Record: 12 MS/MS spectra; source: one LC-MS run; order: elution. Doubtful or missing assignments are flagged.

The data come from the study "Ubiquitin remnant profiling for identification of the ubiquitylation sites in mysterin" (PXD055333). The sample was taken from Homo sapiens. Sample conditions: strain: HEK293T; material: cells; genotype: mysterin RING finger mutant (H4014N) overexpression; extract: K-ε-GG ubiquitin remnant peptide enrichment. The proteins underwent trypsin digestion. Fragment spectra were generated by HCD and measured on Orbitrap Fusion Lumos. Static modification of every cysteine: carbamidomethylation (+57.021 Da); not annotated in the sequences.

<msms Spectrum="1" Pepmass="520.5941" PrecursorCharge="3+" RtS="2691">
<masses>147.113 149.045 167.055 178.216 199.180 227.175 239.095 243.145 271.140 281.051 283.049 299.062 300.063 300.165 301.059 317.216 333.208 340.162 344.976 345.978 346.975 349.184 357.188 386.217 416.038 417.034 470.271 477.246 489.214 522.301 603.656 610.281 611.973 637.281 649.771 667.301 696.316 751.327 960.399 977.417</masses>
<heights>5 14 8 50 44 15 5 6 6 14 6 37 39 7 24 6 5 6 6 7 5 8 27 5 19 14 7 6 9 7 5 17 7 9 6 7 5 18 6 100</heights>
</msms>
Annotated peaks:
y1	147.113
a2	199.180
b2	227.175
y3	317.216
internal NK[GG]	357.188
internal LNK[GG]	470.271
y4	477.246
y8^2	489.214
y9^2	610.281
y5	637.281
y10^2	667.301
y6	751.327
y8-NH3	960.399
y8	977.417
Candidate peptides: {"LLNK[GG]PENCCGLK": "99%"}
Modified residues: a diglycine remnant of ubiquitin on K4; Calculated monoisotopic mass: 1558.7596 Da; Explained intensity: 46%; Order not shown by the fragments: P5-E6, G10-L11

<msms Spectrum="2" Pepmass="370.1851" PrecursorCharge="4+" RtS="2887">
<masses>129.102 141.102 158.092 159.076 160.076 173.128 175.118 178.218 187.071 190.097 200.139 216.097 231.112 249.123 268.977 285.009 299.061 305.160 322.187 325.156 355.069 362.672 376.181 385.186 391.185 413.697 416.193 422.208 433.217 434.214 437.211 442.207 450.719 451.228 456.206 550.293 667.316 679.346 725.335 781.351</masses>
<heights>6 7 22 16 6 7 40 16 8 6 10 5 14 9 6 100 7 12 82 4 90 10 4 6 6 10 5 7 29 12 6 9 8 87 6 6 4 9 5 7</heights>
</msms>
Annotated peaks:
y1-NH3	158.092
a2	159.076
y1	175.118
b2	187.071
internal TN	216.097
y2-NH3	305.160
y2	322.187
b5-H2O^2	325.156
b6^2	391.185
y3-H2O	433.217
y3	451.228
b7-NH3^2	456.206
y4	550.293
b5	667.316
y5-H2O	679.346
b6	781.351
Candidate peptides: {"DAK[GG]HTNFVEFR": "99%"}
Modified residues: a diglycine remnant of ubiquitin on K3; Calculated monoisotopic mass: 1476.7110 Da; Explained intensity: 48%; Order not shown by the fragments: D1-A2, K3-T5

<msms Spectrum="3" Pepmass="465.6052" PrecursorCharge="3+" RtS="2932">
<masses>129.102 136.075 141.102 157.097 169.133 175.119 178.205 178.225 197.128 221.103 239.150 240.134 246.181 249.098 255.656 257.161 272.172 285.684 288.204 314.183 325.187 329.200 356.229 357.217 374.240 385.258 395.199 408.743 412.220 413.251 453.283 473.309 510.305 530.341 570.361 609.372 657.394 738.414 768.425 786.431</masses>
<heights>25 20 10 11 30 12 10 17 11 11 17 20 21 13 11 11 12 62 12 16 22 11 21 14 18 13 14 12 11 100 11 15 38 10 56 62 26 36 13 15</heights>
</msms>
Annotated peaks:
internal VP-CO	169.133
internal VP	197.128
y2	246.181
b4^2	255.656
internal QK	257.161
y5^2	285.684
b2	314.183
internal PVQ	325.187
y6^2	329.200
y3-H2O	356.229
y3-NH3	357.217
y3	374.240
a3	385.258
internal SPVQ	412.220
b3	413.251
internal PVQK	453.283
y4	473.309
b4	510.305
y5	570.361
b5	609.372
y6	657.394
b6	738.414
y7-H2O	768.425
y7	786.431
Candidate peptides: {"K[GG]AVPVESPVQKV": "99%"}
Modified residues: a diglycine remnant of ubiquitin on K1; Calculated monoisotopic mass: 1393.7929 Da; Explained intensity: 74%; Order not shown by the fragments: K1-A2, K11-V12

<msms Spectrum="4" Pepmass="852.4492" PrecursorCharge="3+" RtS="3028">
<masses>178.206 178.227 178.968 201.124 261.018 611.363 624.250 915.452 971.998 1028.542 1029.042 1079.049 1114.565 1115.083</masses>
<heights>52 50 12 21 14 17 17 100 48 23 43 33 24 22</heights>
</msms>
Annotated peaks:
a2	201.124
y14^2	915.452
y15^2	971.998
y16^2	1028.542
y16^2 iso1	1029.042
y17^2	1079.049
y18^2	1114.565
Candidate peptides: {"EVVATLLPSAK[GG]EQQKEEEEKR": "30%", "EVVATLLPSAKEQQKEEEEK[GG]R": "30%", "EVVATLLPSAKEQQK[GG]EEEEKR": "30%"}

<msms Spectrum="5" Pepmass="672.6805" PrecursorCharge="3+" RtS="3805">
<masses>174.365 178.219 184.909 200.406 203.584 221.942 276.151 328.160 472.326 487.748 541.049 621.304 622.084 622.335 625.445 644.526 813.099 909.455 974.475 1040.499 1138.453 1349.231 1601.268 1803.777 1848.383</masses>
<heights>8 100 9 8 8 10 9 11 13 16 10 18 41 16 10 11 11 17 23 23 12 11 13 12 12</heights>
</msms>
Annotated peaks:
y4	472.326
b6	621.304
y7	909.455
y8	1040.499
Candidate peptides: {"NAHLNALK[GG]MNCYALIR": "90%"}
Modified residues: a diglycine remnant of ubiquitin on K8; Calculated monoisotopic mass: 2015.0193 Da; Explained intensity: 16%; Order not shown by the fragments: N1-A6, L7-K8, N10-Y12, A13-R16

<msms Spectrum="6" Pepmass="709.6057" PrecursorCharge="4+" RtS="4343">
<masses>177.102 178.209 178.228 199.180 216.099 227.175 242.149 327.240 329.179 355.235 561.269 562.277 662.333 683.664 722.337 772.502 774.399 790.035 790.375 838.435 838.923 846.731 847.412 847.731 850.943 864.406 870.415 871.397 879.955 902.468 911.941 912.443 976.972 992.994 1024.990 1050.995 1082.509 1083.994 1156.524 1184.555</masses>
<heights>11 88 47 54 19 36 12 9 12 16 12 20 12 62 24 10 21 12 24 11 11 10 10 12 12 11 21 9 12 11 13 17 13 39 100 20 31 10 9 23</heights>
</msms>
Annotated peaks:
a2	199.180
b2	227.175
internal LAG	242.149
a4	327.240
b4	355.235
y5	562.277
y16^3	683.664
y12^2	774.399
y19^3	790.035
y19^3 iso1	790.375
y13^2	838.435
y21^3	846.731
y22^3	870.415
y14^2	911.941
y14^2 iso1	912.443
y16-CH4SO^2	992.994
y16^2	1024.990
y17^2	1082.509
y19^2	1184.555
Candidate peptides: {"ILAGLGFDPEM[Oxidation]QNRPTQK[GG]FSGGWR": "90%"}
Modified residues: oxidation on M11 and a diglycine remnant of ubiquitin on K18; Calculated monoisotopic mass: 2834.3922 Da; Explained intensity: 59%; Order not shown by the fragments: G6-F7, P9-E10, N13-F19, S20-R24

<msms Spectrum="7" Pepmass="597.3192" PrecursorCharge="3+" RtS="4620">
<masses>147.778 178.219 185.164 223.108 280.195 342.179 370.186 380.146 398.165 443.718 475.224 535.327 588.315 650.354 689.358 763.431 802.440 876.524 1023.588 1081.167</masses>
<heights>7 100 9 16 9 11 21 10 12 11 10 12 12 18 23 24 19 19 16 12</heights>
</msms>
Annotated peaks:
y5	535.327
y6	650.354
y7	763.431
y8	876.524
y9	1023.588
Candidate peptides: {"HCNK[GG]LFLIDFGLAK": "90%"}
Modified residues: a diglycine remnant of ubiquitin on K4; Calculated monoisotopic mass: 1788.9345 Da; Explained intensity: 24%; Order not shown by the fragments: H1-L5, F10-K14

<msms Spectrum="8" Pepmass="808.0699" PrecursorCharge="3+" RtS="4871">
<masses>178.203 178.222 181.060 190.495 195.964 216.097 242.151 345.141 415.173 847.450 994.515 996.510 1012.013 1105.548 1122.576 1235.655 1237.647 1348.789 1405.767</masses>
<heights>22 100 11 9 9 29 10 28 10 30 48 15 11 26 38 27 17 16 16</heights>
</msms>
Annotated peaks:
b2	216.097
internal LQ	242.151
b3	345.141
y6	847.450
y7	994.515
y8-NH3	1105.548
y8	1122.576
y9	1235.655
y11	1405.767
Candidate peptides: {"SQELESVDEGLLQFCANK[GG]LK": "90%"}
Modified residues: a diglycine remnant of ubiquitin on K18; Calculated monoisotopic mass: 2421.1846 Da; Explained intensity: 53%; Order not shown by the fragments: S1-Q2, L4-E9, G10-L11, C15-K20

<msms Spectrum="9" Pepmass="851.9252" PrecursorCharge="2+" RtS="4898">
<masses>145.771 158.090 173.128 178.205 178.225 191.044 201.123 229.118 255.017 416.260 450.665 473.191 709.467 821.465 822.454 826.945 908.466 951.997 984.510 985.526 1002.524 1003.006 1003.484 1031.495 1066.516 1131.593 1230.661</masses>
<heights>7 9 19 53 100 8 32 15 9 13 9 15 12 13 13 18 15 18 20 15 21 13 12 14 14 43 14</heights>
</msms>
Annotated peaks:
y1-NH3	158.090
a2	201.123
b2	229.118
y4	416.260
b4	473.191
y6	821.465
y7	984.510
y8	1131.593
y9	1230.661
Candidate peptides: {"DIEDVFYK[GG]YGAIR": "99%"}
Modified residues: a diglycine remnant of ubiquitin on K8; Calculated monoisotopic mass: 1701.8362 Da; Explained intensity: 32%; Order not shown by the fragments: D1-I2, E3-D4, K8-Y9, G10-R13

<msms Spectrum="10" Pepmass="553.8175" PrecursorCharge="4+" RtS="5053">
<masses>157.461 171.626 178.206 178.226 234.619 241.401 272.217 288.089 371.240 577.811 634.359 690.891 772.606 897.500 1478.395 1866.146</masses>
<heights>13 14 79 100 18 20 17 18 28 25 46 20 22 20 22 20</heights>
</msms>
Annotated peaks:
y3	371.240
y10^2	577.811
y11^2	634.359
y12^2	690.891
Candidate peptides: {"IFSEK[GG]LLLLLNRGDDPVR": "60%"}

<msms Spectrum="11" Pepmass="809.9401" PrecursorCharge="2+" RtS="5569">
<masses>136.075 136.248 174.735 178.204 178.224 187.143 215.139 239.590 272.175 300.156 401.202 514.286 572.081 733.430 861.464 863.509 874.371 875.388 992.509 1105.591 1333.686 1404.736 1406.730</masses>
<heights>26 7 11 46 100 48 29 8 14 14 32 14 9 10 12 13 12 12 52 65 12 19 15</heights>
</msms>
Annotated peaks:
a2	187.143
b2	215.139
internal LAD	300.156
b4	401.202
b5	514.286
y6	861.464
y7	992.509
y8	1105.591
y11	1404.736
Candidate peptides: {"TLADIIMEK[GG]LTEK": "90%", "TLADIIMEKLTEK[GG]": "10%"}
Modified residues: a diglycine remnant of ubiquitin on K9; Calculated monoisotopic mass: 1617.8648 Da; Explained intensity: 49%; Order not shown by the fragments: T1-L2, A3-D4, E8-K13

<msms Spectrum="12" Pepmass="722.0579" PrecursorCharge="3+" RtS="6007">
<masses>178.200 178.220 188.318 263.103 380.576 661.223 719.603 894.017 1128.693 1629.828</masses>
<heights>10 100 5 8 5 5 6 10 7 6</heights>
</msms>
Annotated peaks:
b2	263.103
y15^2	894.017
y9	1128.693
Candidate peptides: {"FDDPGLMLM[Oxidation]GFK[GG]PLVLLK": "25%", "FDDPGLM[Oxidation]LMGFK[GG]PLVLLK": "20%", "FDDPGLM[Oxidation]LMGFKPLVLLK[GG]": "15%"}